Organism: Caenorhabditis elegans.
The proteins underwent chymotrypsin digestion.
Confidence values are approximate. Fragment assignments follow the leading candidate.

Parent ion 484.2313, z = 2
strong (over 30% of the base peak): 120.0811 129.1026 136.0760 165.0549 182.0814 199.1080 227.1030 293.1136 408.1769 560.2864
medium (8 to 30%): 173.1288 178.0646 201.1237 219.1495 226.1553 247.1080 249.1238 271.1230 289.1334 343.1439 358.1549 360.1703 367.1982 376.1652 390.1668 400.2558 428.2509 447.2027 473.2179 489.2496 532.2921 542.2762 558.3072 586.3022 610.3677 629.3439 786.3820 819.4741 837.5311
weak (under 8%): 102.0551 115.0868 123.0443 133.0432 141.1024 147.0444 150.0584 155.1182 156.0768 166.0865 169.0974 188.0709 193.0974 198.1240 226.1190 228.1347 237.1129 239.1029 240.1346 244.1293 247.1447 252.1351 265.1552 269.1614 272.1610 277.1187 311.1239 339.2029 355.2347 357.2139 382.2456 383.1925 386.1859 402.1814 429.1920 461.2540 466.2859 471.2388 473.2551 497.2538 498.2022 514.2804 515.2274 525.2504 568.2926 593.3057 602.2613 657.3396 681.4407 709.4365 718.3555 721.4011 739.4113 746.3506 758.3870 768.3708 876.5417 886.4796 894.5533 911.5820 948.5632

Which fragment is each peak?
imm(E) 102.0551 | a1+ 133.0432 | imm(Y) 136.0760 | y1+ 182.0814 | b2-H2O+ 271.1230 | int SLA 272.1610 | b2+ 289.1334 | y2-H2O+ 293.1136 | y2+ 311.1239 | b3-H2O+ 358.1549 | b3+ 376.1652 | y3-H2O+ 390.1668 | int KSLA 400.2558 | y3+ 408.1769 | a4+ 461.2540 | b4-H2O+ 471.2388 | b4+ 489.2496 | a5+ 532.2921 | b5-H2O+ 542.2762 | b5+ 560.2864 | a6+ 629.3439 | b6+ 657.3396 | a7+ 758.3870 | b7-H2O+ 768.3708 | b7+ 786.3820

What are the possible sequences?
C[+57.0215]KSLAPEY
Certainty: 0.99

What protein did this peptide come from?
Protein disulfide-isomerase 2 (pdi-2, Q17770), residues 55 to 62.

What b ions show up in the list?
b2, b3, b4, b5, b6 and b7.

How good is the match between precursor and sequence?
Using the theoretical m/z of 484.2313, one obtains an error of 0.0 ppm.